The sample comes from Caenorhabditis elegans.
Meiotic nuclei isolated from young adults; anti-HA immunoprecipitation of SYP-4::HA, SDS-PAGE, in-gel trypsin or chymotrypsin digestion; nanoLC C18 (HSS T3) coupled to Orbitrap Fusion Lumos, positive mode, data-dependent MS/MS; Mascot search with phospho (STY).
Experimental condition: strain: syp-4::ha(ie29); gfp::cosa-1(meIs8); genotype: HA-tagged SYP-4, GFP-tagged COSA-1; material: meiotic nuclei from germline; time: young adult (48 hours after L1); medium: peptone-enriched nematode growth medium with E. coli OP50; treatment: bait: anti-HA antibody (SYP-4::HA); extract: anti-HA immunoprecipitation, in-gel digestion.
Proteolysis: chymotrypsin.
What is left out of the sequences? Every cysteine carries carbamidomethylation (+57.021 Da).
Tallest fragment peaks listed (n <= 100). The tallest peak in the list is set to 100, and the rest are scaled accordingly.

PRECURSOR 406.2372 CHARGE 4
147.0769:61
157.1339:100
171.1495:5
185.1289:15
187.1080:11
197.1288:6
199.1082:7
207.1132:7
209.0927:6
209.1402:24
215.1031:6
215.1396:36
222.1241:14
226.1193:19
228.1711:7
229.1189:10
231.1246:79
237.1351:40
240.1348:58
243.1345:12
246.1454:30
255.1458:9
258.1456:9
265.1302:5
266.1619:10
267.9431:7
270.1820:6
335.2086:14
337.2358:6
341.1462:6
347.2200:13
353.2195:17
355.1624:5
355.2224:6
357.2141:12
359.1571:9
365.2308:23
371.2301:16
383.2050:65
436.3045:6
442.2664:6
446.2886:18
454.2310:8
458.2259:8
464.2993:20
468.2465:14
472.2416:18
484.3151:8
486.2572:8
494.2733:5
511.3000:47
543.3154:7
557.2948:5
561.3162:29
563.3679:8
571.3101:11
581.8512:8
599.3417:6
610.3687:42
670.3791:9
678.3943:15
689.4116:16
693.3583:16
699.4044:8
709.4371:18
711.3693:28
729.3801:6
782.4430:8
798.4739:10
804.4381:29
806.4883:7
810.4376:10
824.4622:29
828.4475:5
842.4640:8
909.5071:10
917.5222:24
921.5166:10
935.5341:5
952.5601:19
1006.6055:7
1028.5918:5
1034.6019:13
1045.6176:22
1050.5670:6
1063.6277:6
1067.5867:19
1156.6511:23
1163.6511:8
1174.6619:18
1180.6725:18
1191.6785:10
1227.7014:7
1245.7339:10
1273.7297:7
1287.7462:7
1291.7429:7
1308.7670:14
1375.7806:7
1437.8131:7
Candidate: ALEKLDKDVVKHVQ
Estimated confidence: 99%
Next best: n/a
Elemental formula: C72H124N20O22; Monoisotopic mass: 1620.9199 Da; Intensity explained: 44%; Source protein: U3 small nucleolar RNA-associated protein 15 homolog (CELE_Y23H5B.5, Q9N477); Position in protein: 469-482; Protein's organism: Caenorhabditis elegans; Neutral mass: 1620.920 Da; Order taken from the database: A1-L2
Marked peaks: 147.08 = y1, 157.13 = a2, 185.13 = b2, 229.12 = y2-NH3, 246.15 = y2, 353.22 = internal LEK-H2O, 355.22 = y6^2, 357.21 = internal KLD, 359.16 = internal DKD, 365.23 = internal VKH, 371.23 = internal LEK, 383.21 = y3, 442.27 = b4, 458.23 = internal DKDV, 464.30 = internal VVKH, 472.24 = internal LDKD, 484.32 = internal LEKL, 486.26 = internal EKLD, 494.27 = y4-NH3, 511.30 = y4, 610.37 = y5, 670.38 = b6, 709.44 = y6, 798.47 = b7, 824.46 = y7, 935.53 = y8-NH3, 952.56 = y8, 1050.57 = y9-NH3, 1067.59 = y9, 1163.65 = y10-NH3, 1180.67 = y10, 1291.74 = y11-NH3, 1308.77 = y11, 1437.81 = y12